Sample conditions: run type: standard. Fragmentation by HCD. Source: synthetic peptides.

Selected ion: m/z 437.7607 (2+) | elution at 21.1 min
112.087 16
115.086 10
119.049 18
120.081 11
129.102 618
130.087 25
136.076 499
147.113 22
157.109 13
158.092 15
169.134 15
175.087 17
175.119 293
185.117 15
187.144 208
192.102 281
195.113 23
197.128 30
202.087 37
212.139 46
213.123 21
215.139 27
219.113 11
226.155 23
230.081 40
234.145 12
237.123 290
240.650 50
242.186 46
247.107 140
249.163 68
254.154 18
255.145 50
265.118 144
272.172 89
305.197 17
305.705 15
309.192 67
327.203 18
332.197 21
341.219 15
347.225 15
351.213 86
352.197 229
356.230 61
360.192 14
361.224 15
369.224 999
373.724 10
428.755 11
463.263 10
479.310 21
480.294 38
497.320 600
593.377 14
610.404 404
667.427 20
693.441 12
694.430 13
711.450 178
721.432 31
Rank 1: YTIKPPR
Estimated confidence: 99%
Elemental formula: C41H67N11O10
Precursor neutral mass: 873.507 Da
Residues the ladder does not order: none
Peak assignments:
mz,ion
369.224,y3
497.320,y4
136.076,immonium Y
610.404,y5
175.119,y1
237.123,a2
352.197,y3-NH3
187.144,int. TI-CO
711.450,y6
265.118,b2
247.107,b2-H2O
272.172,y2
351.213,y3-H2O
249.163,y4²⁺
356.230,y6²⁺
240.650,y4-NH3²⁺
255.145,y2-NH3
242.186,int. IK
480.294,y4-NH3
197.128,int. TI-H2O
215.139,int. TI
195.113,int. PP
226.155,int. KP
479.310,y4-H2O
112.087,immonium R-NH3
305.705,y5²⁺
158.092,y1-NH3
347.225,y6-H2O²⁺
360.192,b3-H2O
593.377,y5-NH3
157.109,y1-H2O
694.430,y6-NH3
693.441,y6-H2O
428.755,precursor-H2O²⁺